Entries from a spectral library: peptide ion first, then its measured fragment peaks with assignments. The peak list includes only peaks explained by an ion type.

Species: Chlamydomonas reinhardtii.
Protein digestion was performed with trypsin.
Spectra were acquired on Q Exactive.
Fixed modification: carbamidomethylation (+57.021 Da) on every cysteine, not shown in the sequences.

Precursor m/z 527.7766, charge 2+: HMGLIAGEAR
917.48: 12 = y9+ / 786.45: 28 = y8+ / 616.34: 7 = y6+ / 503.26: 5 = y5+ / 439.21: 5 = b4+ / 326.13: 4 = b3+ / 302.15: 5 = internal MGL / 269.11: 39 = b2+ / 246.16: 14 = y2+ / 241.11: 11 = a2+ /
185.13: 4 = internal IA / 175.12: 5 = y1+ / 157.13: 4 = internal IA-CO / 110.07: 100 = imm(H) / 86.10: 10 = imm(L/I)
Certainty: 99%